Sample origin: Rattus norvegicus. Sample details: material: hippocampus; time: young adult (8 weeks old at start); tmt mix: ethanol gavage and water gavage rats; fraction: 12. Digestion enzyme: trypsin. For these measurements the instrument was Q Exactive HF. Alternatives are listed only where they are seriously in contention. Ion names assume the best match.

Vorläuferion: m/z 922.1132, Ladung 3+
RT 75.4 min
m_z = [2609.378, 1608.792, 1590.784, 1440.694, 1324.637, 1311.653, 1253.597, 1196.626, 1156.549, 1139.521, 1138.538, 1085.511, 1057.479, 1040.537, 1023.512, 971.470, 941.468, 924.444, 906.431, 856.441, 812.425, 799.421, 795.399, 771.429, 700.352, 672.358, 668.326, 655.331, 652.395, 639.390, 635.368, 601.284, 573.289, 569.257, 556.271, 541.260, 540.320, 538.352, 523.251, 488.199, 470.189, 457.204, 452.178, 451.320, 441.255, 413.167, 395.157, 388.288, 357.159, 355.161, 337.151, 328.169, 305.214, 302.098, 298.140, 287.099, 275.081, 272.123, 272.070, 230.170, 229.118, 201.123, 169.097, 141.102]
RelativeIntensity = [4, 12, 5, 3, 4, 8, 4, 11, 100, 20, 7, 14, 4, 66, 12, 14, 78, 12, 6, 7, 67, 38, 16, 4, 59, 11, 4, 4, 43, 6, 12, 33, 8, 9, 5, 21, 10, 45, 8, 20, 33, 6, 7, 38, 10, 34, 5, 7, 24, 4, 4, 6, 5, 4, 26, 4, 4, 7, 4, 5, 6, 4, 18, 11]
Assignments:
- 451.320: y1 +K(+304.21)
- 538.352: y2 +S
- 652.395: y3 +N
- 812.425: y4 +C(+57.02)
- 941.468: y5 +E
- 1040.537: y6 +V
- 1196.626: y8 +GV
- 1311.653: y9 +D
- 1440.694: y10 +E
- 1608.792: y12 +PA
- 357.159: b3 +C(+57.02)PV
- 488.199: b4 +M
- 601.284: b5 +L
- 700.352: b6 +V
- 799.421: b7 +V
- 856.441: b8 +G
- 971.470: b9 +D
- 1085.511: b10 +N
- 1156.549: b11 +A
- 1253.597: b12 +P
- 1324.637: b13 +A
- 635.368: y3-NH3
- 795.399: y4-NH3
- 924.444: y5-NH3
- 1023.512: y6-NH3
- 1590.784: y12-H2O
- 470.189: b4-H2O
- 1138.538: b11-H2O
- 1139.521: b11-NH3
- 573.289: a5
- 672.358: a6
- 771.429: a7
- 141.102: int(AP-CO)
- 169.097: int(AP)
- 201.123: int(VE-CO)
- 229.118: int(VE)
- 272.123: int(VGD)
- 275.081: int(C(+57.02)N)
- 287.099: int(GDN)
- 298.140: int(PAE)
- 302.098: int(EDG)
- 328.169: int(PVM)
- 413.167: int(PAED)
- 441.255: int(PVML)
- 540.320: int(PVMLV)
- 569.257: int(PAEDGV)
- 639.390: int(PVMLVV)
- 305.214: whole tag
Candidates, best first: {"C(+57.02)PVMLVVGDNAPAEDGVVEC(+57.02)NSK(+304.21)": "99%"}
PTMs: carbamidomethylation on C1, carbamidomethylation on C20 and a TMTpro tag on K23; Molecular formula: C109[13C]7H191N29[15N]2O40S3; Monoisotopic mass: 2763.3202 Da; Taxon: Rattus norvegicus; Observed mass: 2763.318 Da